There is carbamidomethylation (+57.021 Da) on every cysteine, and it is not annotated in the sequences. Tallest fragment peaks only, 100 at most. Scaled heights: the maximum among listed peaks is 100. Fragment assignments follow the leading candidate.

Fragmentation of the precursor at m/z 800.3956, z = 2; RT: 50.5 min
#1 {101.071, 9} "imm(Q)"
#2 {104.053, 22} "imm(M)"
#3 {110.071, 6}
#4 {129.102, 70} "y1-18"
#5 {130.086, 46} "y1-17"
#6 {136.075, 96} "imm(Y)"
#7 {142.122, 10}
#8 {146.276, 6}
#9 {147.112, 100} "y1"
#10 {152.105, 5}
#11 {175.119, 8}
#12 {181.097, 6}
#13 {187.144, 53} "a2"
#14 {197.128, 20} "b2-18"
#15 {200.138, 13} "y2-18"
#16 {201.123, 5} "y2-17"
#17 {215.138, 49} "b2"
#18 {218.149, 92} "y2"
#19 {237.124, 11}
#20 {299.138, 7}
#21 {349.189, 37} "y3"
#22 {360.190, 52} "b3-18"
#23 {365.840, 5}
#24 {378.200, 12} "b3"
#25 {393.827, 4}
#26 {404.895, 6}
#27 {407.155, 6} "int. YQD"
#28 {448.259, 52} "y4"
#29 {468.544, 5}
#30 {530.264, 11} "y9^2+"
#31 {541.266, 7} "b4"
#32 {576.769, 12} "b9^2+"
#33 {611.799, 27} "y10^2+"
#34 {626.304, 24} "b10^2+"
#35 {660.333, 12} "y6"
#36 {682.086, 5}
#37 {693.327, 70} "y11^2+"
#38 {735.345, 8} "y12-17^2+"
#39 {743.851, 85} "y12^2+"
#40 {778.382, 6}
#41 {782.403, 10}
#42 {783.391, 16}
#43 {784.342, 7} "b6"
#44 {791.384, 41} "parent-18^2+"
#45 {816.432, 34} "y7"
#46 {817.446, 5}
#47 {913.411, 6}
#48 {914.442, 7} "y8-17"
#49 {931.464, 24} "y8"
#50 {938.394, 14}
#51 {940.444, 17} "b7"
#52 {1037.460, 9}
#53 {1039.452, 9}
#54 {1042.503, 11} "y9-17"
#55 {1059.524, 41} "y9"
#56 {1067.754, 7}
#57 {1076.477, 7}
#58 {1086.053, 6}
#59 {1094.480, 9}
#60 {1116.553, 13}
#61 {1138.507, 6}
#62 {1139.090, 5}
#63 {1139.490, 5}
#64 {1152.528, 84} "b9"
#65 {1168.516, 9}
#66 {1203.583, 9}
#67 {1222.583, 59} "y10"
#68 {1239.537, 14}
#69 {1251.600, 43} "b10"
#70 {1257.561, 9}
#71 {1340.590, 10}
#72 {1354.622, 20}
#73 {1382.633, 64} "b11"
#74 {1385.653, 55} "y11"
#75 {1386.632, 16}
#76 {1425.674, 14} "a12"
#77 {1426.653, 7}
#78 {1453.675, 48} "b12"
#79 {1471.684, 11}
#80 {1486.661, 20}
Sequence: ITYYQDRPDVMAK (high, 99%)
Elemental formula: C71H110N18O22S
Calculated mass: 1598.7763 Da
Share of listed intensity explained: 82%
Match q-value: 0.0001
Taxon: Marchantia polymorpha
Observed mass: 1598.777 Da

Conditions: The sample comes from Marchantia polymorpha. Sample details: run type: fraction series; material: thallus with rhizoids; pooled conditions: Tak-1, Tak-2, Mpfer-1, Mpmri-1; extract: strong cation exchange fractionation; fraction: SCX fraction 7. Digestion of the proteins employed trypsin. Instrument: Q Exactive Plus, HCD.